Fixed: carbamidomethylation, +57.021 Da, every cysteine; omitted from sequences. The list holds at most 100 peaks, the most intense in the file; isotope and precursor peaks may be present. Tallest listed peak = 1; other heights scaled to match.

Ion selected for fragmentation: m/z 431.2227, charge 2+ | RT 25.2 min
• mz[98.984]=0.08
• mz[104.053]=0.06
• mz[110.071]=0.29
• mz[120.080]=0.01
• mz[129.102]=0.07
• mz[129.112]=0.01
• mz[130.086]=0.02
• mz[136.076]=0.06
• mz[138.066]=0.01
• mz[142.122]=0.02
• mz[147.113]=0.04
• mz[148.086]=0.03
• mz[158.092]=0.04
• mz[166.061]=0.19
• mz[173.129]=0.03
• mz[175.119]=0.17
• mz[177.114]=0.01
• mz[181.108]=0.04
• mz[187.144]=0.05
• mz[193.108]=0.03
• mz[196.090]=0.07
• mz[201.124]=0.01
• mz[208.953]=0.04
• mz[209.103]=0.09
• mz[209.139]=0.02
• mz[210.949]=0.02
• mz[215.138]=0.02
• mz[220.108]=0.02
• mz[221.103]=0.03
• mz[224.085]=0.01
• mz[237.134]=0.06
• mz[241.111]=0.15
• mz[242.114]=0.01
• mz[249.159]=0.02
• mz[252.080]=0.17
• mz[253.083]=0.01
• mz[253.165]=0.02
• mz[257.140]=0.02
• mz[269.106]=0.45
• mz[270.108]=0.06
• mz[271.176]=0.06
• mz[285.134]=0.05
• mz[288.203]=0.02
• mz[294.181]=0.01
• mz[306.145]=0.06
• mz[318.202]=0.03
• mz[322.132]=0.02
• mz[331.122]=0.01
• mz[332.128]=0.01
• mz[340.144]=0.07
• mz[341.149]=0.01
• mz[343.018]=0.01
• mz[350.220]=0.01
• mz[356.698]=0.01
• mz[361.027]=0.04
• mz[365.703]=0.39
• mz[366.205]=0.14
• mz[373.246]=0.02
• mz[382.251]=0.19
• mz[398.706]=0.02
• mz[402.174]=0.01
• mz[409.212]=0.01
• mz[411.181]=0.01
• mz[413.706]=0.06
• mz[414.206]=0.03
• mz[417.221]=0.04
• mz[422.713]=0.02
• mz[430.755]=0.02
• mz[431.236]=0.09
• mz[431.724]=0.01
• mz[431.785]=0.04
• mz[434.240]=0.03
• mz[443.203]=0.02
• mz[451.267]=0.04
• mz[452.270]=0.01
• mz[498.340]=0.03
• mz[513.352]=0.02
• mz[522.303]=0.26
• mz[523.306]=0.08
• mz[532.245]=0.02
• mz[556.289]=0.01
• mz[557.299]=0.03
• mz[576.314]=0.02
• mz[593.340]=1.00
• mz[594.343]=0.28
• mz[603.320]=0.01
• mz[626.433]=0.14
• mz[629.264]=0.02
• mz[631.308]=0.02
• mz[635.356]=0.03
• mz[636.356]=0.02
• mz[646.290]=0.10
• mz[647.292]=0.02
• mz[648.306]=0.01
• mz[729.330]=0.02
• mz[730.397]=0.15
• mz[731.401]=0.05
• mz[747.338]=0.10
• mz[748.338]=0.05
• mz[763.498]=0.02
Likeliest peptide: MHAAYIR 99%
PTMs: none | Molecular formula: C38H60N12O9S | Matched intensity: 62% | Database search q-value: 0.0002 | Protein: NADH dehydrogenase [ubiquinone] iron-sulfur protein 2, mitochondrial (NDUFS2, O75306) | Residues the ladder does not order: none
Ions assigned:
104.053	imm(M)
110.071	imm(H)
129.112	imm(R)
136.076	imm(Y)
158.092	y_1-NH3
175.119	y_1
181.108	internal HA-CO
209.103	internal HA
241.111	a_2
242.114	a_2 isotope
269.106	b_2
270.108	b_2 isotope
271.176	y_2-NH3
288.203	y_2
306.145	internal AAY
322.132	b_3-H2O
340.144	b_3
341.149	b_3 isotope
365.703	y_6^2
366.205	y_6^2 isotope
411.181	b_4
422.713	precursor-NH3^2
434.240	y_3-NH3
443.203	internal HAAY
451.267	y_3
452.270	y_3 isotope
522.303	y_4
523.306	y_4 isotope
576.314	y_5-NH3
593.340	y_5
594.343	y_5 isotope
730.397	y_6
731.401	y_6 isotope

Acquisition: Organism: Homo sapiens. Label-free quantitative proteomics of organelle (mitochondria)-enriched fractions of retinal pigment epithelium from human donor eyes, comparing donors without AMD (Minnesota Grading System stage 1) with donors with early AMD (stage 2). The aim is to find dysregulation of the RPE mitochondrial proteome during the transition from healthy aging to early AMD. Sample conditions: material: retinal pigment epithelium, organelle-enriched fraction; clinical group: early AMD (Minnesota Grading System stage 2). The protease used was trypsin. Spectrometer: Orbitrap Fusion Lumos.